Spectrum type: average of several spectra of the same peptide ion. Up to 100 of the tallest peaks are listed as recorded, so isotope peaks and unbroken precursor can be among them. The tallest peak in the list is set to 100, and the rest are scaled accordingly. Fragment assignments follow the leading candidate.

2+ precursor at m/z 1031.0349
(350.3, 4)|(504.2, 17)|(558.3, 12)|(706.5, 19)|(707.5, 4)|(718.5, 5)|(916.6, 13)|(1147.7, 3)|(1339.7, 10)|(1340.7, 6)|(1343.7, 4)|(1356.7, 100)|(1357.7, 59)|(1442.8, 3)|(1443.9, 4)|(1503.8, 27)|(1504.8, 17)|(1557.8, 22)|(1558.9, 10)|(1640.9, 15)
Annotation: 350.3 b3; 504.2 y4; 558.3 b5; 718.5 y6; 1339.7 y12-NH3; 1340.7 y12-NH3+i; 1343.7 b12; 1356.7 y12; 1357.7 y12+i; 1442.8 b13; 1503.8 y13; 1504.8 y13+i; 1557.8 b14; 1558.9 b14+i; 1640.9 y14
First choice: LVHAHFPINSNIVDNNTR
Estimated confidence: probable
Lower-ranked matches: none found
PTMs: none | Calculated monoisotopic mass: 2060.0552 Da | Cleavages seen: 7 of 17 | Residues the ladder does not order: L1-H3, P7-I12, N15-R18

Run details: The origin of the sample is Plasmodium falciparum. Ion dissociation was performed by CID. Expect fragment mass errors of up to 0.5 m/z.